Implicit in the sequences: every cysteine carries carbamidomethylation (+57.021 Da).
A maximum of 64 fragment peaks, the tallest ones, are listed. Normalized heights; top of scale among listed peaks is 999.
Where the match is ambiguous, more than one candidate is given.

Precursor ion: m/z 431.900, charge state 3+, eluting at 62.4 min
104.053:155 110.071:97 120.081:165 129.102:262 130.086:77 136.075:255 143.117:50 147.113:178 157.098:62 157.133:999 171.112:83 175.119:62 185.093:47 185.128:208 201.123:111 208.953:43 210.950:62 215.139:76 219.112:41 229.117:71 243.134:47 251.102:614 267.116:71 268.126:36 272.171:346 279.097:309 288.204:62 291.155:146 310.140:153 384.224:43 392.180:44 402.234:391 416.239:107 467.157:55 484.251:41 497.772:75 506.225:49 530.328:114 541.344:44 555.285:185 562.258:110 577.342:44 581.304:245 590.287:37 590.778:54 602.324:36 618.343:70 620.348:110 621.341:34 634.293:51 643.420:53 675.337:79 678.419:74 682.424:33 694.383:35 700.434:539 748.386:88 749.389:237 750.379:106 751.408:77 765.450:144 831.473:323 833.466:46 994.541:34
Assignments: 147.113 is y1 +K; 402.234 is y4 +PGT; 530.328 is y5 +K; 700.434 is y7 +GL; 831.473 is y8 +M; 416.239 is y8 2+; 994.541 is y9 +Y; 497.772 is y9 2+; 555.285 is y10 2+ +D; 185.128 is b2 +AL; 129.102 is y1-H2O; 130.086 is y1-NH3; 384.224 is y4-H2O; 682.424 is y7-H2O; 157.133 is a2; 143.117 is internal-GL-CO; 171.112 is internal-GL; 201.123 is internal-LD-CO; 229.117 is internal-LD; 251.102 is internal-DY-CO; 279.097 is internal-DY; 392.180 is internal-LDY; 467.157 is internal-DYMG; 104.053 is immonium M; 136.075 is immonium Y
Assignment: ALDYMGLKPGTK (very strong)
Mods: none; Calculated mass: 1292.6799 Da; Cleavages seen: 7 of 11; Neutral mass: 1292.678 Da

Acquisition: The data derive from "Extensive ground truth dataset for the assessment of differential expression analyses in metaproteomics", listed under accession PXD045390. Peptides were produced with trypsin as the protease. These are HCD spectra acquired on Orbitrap Exploris 480.